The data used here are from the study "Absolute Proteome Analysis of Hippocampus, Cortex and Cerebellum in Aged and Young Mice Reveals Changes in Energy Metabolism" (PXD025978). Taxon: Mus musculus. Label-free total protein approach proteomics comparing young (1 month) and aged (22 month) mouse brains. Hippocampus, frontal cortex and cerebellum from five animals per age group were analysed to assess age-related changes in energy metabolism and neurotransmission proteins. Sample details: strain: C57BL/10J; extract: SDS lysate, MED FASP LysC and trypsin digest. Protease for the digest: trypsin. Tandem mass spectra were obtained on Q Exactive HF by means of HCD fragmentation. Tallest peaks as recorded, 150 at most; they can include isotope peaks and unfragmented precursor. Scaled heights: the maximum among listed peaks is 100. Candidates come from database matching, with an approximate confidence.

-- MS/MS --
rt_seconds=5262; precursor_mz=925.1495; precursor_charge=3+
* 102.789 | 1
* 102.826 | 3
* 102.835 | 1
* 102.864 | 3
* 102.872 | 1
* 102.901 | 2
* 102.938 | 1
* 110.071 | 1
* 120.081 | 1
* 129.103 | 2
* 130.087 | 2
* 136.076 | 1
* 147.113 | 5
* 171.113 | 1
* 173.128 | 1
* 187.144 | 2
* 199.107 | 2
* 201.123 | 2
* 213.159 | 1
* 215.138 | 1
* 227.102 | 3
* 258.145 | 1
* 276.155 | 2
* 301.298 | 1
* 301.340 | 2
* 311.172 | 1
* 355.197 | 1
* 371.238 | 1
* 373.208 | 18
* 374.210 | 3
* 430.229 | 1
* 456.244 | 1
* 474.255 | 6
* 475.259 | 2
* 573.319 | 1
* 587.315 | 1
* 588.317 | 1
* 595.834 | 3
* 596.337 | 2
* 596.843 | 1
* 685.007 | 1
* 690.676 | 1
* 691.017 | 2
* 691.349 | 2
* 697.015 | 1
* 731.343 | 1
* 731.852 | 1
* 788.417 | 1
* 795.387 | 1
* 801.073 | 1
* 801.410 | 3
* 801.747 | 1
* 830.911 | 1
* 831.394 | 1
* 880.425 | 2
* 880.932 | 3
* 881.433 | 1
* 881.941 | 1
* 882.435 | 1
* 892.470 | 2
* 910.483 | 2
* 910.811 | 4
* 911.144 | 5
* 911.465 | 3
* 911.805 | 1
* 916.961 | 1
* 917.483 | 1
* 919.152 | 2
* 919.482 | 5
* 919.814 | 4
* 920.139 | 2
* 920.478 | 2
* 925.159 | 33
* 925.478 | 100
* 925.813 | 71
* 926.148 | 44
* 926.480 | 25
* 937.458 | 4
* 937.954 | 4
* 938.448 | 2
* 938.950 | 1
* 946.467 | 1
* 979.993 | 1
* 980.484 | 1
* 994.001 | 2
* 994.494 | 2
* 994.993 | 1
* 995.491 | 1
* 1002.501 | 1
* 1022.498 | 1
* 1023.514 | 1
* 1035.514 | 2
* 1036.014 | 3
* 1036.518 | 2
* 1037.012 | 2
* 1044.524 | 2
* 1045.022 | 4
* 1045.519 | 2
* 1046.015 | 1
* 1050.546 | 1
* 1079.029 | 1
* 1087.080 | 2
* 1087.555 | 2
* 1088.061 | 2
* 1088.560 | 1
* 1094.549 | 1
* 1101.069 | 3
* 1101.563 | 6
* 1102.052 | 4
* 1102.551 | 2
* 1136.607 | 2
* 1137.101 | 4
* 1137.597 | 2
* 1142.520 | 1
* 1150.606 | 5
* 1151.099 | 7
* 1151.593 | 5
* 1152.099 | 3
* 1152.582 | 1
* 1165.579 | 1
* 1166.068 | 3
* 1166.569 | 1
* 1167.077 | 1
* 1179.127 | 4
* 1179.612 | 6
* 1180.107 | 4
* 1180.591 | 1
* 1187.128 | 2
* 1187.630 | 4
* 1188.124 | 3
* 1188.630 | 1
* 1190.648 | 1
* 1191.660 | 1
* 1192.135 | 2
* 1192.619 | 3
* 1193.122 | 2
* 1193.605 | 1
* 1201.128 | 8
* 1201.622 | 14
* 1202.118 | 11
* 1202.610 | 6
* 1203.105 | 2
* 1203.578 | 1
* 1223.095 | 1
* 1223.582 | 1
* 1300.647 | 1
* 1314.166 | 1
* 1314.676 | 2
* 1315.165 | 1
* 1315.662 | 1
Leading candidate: TIRSEGYFGMYRGAAVNLTLVTPEK (high)
Modified residues: none; Calculated monoisotopic mass: 2772.4269 Da; Share of listed intensity explained: 33%; Backbone bonds with an ion: 17 of 24; Protein: Mitochondrial glutamate carrier 1 (Slc25a22, Q9D6M3); Organism: Mus musculus; Measured neutral mass: 2772.427 Da; Stretches of unproven order: T1-I2, S4-E5, G6-F8, G9-M10, Y11-R12, G13-A14
Identified fragments: 120.08 (immonium F) | 129.10 (y1-H2O) | 130.09 (y1-NH3) | 136.08 (immonium Y) | 147.11 (y1) | 171.11 (int AV) | 173.13 (int VT-CO) | 187.14 (a2) | 199.11 (int TP) | 201.12 (int VT) | 213.16 (int LV) | 215.14 (b2) | 227.10 (int PE) | 258.15 (y2-H2O) | 276.16 (y2) | 355.20 (y3-H2O) | 371.24 (b3) | 373.21 (y3) | 374.21 (y3 13C) | 456.24 (y4-H2O) | 474.26 (y4) | 475.26 (y4 13C) | 573.32 (y5) | 587.32 (b5) | 588.32 (b5 13C) | 731.34 (b12++) | 795.39 (b14++) | 830.91 (b15++) | 880.43 (b16++) | 880.93 (b16++ 13C) | 881.43 (b16++ 13C2) | 881.94 (b16++ 13C3) | 910.48 (y17++) | 919.15 (precursor-H2O+++) | 919.48 (precursor-NH3+++) | 919.81 (precursor-NH3+++ 13C) | 937.46 (b17++) | 937.95 (b17++ 13C) | 938.45 (b17++ 13C2) | 938.95 (b17++ 13C3) | 994.00 (b18++) | 994.49 (b18++ 13C) | 994.99 (b18++ 13C2) | 995.49 (b18++ 13C3) | 1035.51 (b19-H2O++) | 1036.01 (b19-NH3++) | 1036.52 (b19-NH3++ 13C) | 1037.01 (b19-NH3++ 13C2) | 1044.52 (b19++) | 1045.02 (b19++ 13C) | 1045.52 (b19++ 13C2) | 1046.02 (b19++ 13C3) | 1101.07 (b20++) | 1101.56 (b20++ 13C) | 1142.52 (b10) | 1150.61 (b21++) | 1151.10 (b21++ 13C) | 1151.59 (b21++ 13C2) | 1152.10 (b21++ 13C3) | 1192.14 (b22-H2O++) | 1192.62 (b22-NH3++) | 1193.12 (b22-NH3++ 13C) | 1193.61 (y22-NH3++) | 1201.13 (b22++) | 1201.62 (b22++ 13C) | 1202.12 (b22++ 13C2) | 1202.61 (b22++ 13C3) | 1314.17 (b24++)